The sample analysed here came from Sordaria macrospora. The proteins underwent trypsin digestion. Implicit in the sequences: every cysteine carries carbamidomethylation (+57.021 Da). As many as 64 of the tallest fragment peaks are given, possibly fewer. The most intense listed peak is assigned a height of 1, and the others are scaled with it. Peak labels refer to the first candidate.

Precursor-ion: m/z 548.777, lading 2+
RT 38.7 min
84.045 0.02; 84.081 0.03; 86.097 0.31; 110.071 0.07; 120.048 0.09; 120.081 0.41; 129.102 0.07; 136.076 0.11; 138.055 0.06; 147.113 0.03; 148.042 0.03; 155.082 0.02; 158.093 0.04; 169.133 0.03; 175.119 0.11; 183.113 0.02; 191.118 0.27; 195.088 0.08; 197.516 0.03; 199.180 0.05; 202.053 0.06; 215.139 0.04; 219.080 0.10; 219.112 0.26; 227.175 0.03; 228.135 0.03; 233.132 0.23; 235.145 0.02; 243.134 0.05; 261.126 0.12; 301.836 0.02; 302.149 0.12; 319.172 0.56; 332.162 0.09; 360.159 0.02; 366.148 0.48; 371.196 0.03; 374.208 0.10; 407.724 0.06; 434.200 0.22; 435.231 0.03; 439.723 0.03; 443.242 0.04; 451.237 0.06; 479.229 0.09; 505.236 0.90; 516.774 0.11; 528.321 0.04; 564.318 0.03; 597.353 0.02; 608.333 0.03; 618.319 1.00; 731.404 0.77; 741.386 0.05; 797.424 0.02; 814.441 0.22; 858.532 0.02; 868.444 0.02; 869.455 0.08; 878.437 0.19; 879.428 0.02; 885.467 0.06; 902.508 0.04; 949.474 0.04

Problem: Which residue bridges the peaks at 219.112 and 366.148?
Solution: The gap is 147.036, which matches methionine (M) with oxidation, residue mass 147.035.

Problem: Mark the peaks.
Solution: 175.119 [y1+ +R], 319.172 [y3+ +SG], 434.200 [y4+ +D], 505.236 [y5+ +A], 618.319 [y6+ +L], 731.404 [y7+ +L], 878.437 [y8+ +M[Oxidation]], 439.723 [y8++], 949.474 [y9+ +A], 219.112 [b2+ +FA], 366.148 [b3+ +M[Oxidation]], 479.229 [b4+ +L], 158.093 [y1-NH3+], 814.441 [y8-CH4SO+], 407.724 [y8-CH4SO++], 302.149 [b3-CH4SO+], 528.321 [b5-CH4SO+], 191.118 [a2+], 451.237 [a4+], 516.774 [p-CH4SO++], 199.180 [internal LL-CO], 219.080 [internal AM[Oxidation]], 227.175 [internal LL], 233.132 [internal M[Oxidation]L-CO], 261.126 [internal M[Oxidation]L], 332.162 [internal AM[Oxidation]L], 374.208 [internal M[Oxidation]LL], 86.097 [L/I immonium], 120.081 [F immonium]

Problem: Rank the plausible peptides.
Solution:
* FAM[Oxidation]LLADSGR | 0.99

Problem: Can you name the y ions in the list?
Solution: y1, y3, y4, y5, y6, y7, y8 and y9.

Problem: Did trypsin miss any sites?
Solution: Zero.

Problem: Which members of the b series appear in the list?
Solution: b2, b3 and b4.